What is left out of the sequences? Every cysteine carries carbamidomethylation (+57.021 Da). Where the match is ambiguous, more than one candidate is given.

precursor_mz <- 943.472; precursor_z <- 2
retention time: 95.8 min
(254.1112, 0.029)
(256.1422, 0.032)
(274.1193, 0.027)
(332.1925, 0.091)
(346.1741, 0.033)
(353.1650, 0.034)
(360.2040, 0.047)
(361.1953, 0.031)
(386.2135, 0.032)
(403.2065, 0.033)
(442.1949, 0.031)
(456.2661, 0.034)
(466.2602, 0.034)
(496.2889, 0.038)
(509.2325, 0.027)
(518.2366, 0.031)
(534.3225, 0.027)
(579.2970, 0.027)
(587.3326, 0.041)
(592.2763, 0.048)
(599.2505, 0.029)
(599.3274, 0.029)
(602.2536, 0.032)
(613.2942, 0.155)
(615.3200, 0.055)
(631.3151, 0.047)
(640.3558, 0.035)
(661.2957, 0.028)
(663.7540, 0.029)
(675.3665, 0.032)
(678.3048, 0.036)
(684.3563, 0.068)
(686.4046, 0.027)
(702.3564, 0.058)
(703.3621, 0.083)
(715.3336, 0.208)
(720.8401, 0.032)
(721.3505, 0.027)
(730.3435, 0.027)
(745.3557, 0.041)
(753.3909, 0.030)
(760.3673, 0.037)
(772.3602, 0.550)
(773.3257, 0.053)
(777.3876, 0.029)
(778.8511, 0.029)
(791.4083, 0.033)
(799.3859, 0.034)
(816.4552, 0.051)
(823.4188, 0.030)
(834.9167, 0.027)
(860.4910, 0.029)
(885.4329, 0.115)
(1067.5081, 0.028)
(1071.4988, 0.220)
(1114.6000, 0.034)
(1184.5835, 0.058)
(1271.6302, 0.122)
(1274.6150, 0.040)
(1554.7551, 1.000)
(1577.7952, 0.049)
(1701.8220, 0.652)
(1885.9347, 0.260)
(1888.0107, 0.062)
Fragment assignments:
ion	m/z
y3	360.2040
y6	715.3336
y7	772.3602
y8	885.4329
y10	1071.4988
y11	1184.5835
y12	1271.6302
y14	1554.7551
y15	1701.8220
b3	332.1925
b5	615.3200
b6	702.3564
b10	1114.6000
y13-NH3^2	720.8401
b6-H2O	684.3563
a5	587.3326
parent	1885.9347
WS internal	274.1193
FPWS internal	518.2366
PWSLE internal	613.2942
Proposed peptides:
#1 AIFPWSLEGLGPEEANR	0.99
Formula: C86H128N22O26 | Explained intensity: 71% | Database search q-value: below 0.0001 | Source protein: Meiotically up-regulated gene 86 protein (mug86, O14201) | Organism: Schizosaccharomyces pombe | Precursor neutral mass: 1884.929 Da

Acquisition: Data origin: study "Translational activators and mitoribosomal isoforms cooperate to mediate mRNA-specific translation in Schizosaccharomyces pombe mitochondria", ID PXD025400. Organism(s): Schizosaccharomyces pombe 927. The sample: material: mitochondria; extract: anti-cMyc immunoprecipitate. Proteins were digested with trypsin. Instrument for these spectra: timsTOF Pro.